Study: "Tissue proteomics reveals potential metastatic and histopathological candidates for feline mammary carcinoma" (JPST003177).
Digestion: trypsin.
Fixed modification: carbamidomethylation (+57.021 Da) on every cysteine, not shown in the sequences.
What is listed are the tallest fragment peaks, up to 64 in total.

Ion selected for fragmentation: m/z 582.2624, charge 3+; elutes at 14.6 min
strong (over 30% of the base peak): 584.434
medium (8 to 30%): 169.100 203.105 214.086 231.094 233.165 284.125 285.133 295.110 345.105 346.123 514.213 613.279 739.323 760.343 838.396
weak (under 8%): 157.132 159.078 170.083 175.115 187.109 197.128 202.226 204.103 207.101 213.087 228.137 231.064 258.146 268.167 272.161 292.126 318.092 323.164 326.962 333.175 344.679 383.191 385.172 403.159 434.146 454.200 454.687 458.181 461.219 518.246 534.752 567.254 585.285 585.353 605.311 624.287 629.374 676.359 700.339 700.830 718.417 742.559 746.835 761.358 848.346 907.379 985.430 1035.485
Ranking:
1. TEDPAVFM(+15.99)VDYQGEK	99%
Modified residues: oxidation on M8
Calculated monoisotopic mass: 1743.7662 Da
Error: -0.5 ppm
Intensity explained: 34%
Cleavages seen: 9 of 14
Residues whose order the peaks leave open: T1-E2, P4-A5, Y11-Q12, G13-K15
Annotation: 203.105 = a2; 213.087 = b2-H2O; 231.094 = b2; 258.146 = y2-H2O; 268.167 = internal PAV; 333.175 = y3; 346.123 = b3; 383.191 = internal DPAV; 514.213 = b5; 585.285 = a6; 613.279 = b6; 624.287 = y5; 700.339 = y12(2+); 739.323 = y6; 760.343 = b7; 838.396 = y7; 907.379 = b8; 985.430 = y8